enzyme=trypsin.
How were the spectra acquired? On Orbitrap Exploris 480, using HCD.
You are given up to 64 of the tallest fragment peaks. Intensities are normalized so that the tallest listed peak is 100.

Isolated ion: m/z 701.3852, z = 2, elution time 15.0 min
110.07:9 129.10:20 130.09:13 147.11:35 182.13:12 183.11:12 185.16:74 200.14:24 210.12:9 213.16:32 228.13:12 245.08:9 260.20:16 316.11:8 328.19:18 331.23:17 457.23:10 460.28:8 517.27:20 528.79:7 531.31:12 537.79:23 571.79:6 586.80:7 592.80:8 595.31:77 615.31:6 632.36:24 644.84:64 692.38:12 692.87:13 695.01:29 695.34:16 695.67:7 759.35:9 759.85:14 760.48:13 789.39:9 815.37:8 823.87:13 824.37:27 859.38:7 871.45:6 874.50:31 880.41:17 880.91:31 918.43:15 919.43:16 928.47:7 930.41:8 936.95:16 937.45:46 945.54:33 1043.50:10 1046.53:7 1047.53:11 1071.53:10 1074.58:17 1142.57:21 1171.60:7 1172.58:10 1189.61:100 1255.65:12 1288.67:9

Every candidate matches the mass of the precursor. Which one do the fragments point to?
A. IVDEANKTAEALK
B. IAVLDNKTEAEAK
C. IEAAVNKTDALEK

A, that is, IVDEANKTAEALK. Matched b and y ions by option: 22 for A, 4 for B and 5 for C.

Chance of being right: 0.99
Peaks accounted for: y1-H2O at 129.10 | y1-NH3 at 130.09 | y1 at 147.11 | a2 at 185.16 | b2 at 213.16 | DE internal at 245.08 | y2 at 260.20 | DEA internal at 316.11 | b3 at 328.19 | y3 at 331.23 | b4 at 457.23 | y4 at 460.28 | y10-H2O++ at 528.79 | y5 at 531.31 | y10++ at 537.79 | b11++ at 571.79 | y11-NH3++ at 586.80 | y11++ at 595.31 | y6 at 632.36 | y12++ at 644.84 | p-H2O++ at 692.38 | p-NH3++ at 692.87 | b8 at 871.45 | y8 at 874.50 | y9 at 945.54 | b10 at 1071.53 | y10 at 1074.58 | b11 at 1142.57 | y11-H2O at 1171.60 | y11-NH3 at 1172.58 | y11 at 1189.61 | b12 at 1255.65 | y12 at 1288.67